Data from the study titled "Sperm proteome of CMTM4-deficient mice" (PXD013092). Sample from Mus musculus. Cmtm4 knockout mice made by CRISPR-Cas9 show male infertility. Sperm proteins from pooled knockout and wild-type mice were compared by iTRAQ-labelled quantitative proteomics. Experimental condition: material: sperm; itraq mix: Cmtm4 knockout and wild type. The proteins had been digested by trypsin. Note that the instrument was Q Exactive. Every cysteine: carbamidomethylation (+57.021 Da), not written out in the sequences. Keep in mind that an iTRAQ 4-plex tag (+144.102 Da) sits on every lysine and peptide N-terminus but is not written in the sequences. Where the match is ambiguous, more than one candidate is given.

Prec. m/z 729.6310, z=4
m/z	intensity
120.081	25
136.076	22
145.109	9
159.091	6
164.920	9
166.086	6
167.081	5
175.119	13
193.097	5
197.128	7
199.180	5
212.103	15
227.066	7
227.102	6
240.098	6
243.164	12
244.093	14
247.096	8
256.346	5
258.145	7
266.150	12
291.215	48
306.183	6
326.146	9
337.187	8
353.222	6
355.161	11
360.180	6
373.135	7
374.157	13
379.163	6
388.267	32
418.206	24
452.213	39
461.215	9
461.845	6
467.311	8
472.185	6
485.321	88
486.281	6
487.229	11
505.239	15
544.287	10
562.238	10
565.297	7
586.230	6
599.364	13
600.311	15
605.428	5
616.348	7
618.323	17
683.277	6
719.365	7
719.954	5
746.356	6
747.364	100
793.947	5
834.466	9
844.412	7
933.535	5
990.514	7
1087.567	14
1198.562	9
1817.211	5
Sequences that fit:
1. ASDSLEPPAADLFTGVLPNNYNPPK (0.99)
PTMs: only the fixed ones
Formula: C126[13C]6H203N31[15N]2O41
Matched intensity: 72%
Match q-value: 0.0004
From protein: Lysosomal alpha-mannosidase (Man2b1, O09159)
Taxon: Mus musculus
Observed mass: 2914.495 Da
Residues the ladder does not order: A1-D3, P8-D11, L12-L17, N19-Y21
Peak identities: 120.081 imm(F), 136.076 imm(Y), 145.109 whole tag, 212.103 internal-PN, 227.102 internal-EP, 243.164 y3^2, 258.145 internal-TGV, 266.150 internal-PPA, 291.215 y1, 326.146 internal-PNN, 337.187 internal-PPAA, 355.161 internal-PAAD, 388.267 y2, 418.206 b3, 452.213 internal-PPAAD, 467.311 y3-H2O, 485.321 y3, 487.229 b4-H2O, 505.239 b4, 544.287 y8^2, 565.297 internal-PPAADL, 599.364 y4, 600.311 b5-H2O, 618.323 b5, 719.365 a6, 747.364 b6, 844.412 b7, 990.514 y7, 1087.567 y8, 1198.562 b11